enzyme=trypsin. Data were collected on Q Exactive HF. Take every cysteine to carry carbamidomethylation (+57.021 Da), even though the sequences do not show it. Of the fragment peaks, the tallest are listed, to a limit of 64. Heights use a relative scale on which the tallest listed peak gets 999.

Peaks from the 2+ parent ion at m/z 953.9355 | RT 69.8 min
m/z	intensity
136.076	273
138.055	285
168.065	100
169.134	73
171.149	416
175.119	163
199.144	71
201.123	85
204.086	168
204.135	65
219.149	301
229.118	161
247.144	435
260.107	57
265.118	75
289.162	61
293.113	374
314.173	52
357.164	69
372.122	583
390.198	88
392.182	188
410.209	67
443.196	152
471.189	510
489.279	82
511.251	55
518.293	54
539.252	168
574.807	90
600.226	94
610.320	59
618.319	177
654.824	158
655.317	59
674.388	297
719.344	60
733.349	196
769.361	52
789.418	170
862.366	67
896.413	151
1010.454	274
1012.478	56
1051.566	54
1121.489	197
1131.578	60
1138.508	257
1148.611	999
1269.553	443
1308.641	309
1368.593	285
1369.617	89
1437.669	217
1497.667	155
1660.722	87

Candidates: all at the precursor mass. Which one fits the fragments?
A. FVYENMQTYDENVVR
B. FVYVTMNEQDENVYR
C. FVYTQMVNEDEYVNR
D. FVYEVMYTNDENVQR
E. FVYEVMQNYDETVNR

Answer: E
Matched fragment ions of the b and y series: 6 for A, 6 for B, 7 for C, 9 for D and 15 for E.

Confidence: near certain, 99%
Interpreted peaks:
imm(Y)	136.08
y1	175.12
a2	219.15
b2	247.14
y2	289.16
VYE internal	392.18
b3	410.21
y4	489.28
b4	539.25
y5	618.32
y6	733.35
b6	769.36
y7	896.41
y8	1010.45
y9-NH3	1121.49
y9	1138.51
y10	1269.55
y12	1497.67
y13	1660.72